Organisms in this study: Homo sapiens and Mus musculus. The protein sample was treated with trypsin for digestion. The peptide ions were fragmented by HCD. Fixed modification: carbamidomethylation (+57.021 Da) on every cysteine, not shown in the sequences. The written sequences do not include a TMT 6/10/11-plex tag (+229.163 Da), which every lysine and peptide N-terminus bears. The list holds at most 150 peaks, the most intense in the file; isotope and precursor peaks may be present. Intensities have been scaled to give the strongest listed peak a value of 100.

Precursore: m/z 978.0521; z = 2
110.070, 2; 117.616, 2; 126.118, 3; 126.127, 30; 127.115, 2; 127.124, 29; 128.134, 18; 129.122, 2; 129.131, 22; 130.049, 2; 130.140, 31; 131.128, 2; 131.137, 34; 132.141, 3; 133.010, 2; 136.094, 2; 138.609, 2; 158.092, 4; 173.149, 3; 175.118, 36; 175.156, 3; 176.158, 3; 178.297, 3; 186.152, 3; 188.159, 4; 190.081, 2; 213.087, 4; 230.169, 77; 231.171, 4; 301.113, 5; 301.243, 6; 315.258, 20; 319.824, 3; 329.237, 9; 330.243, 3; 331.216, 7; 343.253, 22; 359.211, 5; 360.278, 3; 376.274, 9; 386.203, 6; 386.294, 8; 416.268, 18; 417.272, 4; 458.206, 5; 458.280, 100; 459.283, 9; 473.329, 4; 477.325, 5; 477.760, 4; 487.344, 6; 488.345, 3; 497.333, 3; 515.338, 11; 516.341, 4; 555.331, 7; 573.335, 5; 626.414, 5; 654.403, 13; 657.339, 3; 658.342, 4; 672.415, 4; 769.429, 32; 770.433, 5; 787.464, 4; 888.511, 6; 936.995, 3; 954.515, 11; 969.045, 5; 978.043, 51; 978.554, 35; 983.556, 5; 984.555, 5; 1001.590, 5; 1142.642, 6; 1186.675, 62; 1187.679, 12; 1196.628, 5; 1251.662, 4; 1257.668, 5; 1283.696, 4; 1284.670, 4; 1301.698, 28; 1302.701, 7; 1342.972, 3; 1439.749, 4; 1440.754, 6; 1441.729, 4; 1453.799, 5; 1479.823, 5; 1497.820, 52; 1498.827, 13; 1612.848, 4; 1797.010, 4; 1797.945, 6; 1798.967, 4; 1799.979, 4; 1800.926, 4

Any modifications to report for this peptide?
Yes. Modification entry: deamidation on N5.

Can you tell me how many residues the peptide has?
Peptide length = 16 residues.

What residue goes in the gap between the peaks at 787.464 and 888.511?
The peaks are 101.047 apart, matching threonine (T) with residue mass 101.048.

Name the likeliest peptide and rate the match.
IDPVN[+0.9840]GQITTIAVLDR, very high

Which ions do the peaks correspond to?
126.118: reporter; 126.127: reporter; 127.124: reporter; 128.134: reporter; 129.131: reporter; 130.140: reporter; 131.137: reporter; 132.141: reporter iso1; 158.092: y1-NH3; 175.118: y1; 213.087: internal DP; 230.169: whole tag; 231.171: whole tag iso1; 301.113: internal N[+0.9840]GQ; 315.258: a1; 343.253: b1; 386.203: y3-NH3; 458.280: b2; 459.283: b2 iso1; 555.331: b3; 573.335: y5; 654.403: b4; 769.429: b5; 770.433: b5 iso1; 787.464: y7; 888.511: y8; 954.515: b7; 969.045: precursor-H2O++; 1001.590: y9; 1186.675: y11; 1187.679: y11 iso1; 1251.662: b10-H2O; 1283.696: y12-H2O; 1284.670: y12-NH3; 1301.698: y12; 1302.701: y12 iso1; 1453.799: b12; 1479.823: y14-H2O; 1497.820: y14; 1498.827: y14 iso1; 1612.848: y15

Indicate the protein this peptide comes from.
Cadherin-2 (CDH2, P19022, Homo sapiens), residues 546 to 561 (shared; other genes: 1).

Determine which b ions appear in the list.
b1, b2, b3, b4, b5, b7 and b12.